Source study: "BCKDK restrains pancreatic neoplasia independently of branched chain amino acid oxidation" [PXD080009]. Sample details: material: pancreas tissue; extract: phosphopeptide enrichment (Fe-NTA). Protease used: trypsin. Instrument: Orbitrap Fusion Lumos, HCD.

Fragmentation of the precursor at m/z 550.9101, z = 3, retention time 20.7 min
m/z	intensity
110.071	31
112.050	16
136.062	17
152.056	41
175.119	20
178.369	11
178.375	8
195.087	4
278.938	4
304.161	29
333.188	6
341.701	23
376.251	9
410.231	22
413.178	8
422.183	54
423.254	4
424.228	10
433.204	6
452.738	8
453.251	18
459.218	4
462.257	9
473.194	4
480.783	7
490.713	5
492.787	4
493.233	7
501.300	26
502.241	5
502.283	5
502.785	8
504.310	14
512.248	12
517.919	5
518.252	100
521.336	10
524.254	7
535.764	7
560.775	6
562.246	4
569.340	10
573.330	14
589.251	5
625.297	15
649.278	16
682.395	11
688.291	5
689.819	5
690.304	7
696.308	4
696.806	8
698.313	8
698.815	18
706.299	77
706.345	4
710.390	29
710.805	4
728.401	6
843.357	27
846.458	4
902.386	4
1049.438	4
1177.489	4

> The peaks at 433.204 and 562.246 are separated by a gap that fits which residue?
The gap equals 129.042 and corresponds to glutamate (E), which has a residue mass of 129.043.

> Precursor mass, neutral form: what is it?
Result 1649.708 Da; calc: (m/z − 1.00728) × 3.

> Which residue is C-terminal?
R (arginine).

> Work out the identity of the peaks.
- 175.119: y1
- 304.161: y2
- 433.204: y3
- 562.246: y4
- 649.278: y5
- 706.299: y6
- 843.357: y7
- 422.183: y7²⁺
- 490.713: y8²⁺
- 376.251: b1
- 504.310: b2
- 688.291: y6-H2O
- 413.178: y7-H2O²⁺
- 1049.438: y9-H3PO4
- 1177.489: y10-H3PO4
- 589.251: y10-H3PO4²⁺
- 573.330: b3-H3PO4
- 710.390: b4-H3PO4
- 424.228: b5-H3PO4²⁺
- 452.738: b6-H3PO4²⁺
- 560.775: b8-H3PO4²⁺
- 625.297: b9-H3PO4²⁺
- 689.819: b10-H3PO4²⁺
- 518.252: p-H3PO4³⁺
- 195.087: int. HG
- 110.071: imm H

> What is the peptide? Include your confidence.
1) (+304.21)-AQS(+79.97)HHGSEEER, almost certain, 99%

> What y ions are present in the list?
y1, y2, y3, y4, y5, y6, y7 and y8.

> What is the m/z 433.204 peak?
The ion at m/z 433.204 is y3, corresponding to the last 3 residues (EER), charge 1+.

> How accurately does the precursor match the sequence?
The theoretical m/z is 550.9113, which gives an error of -2.1 ppm.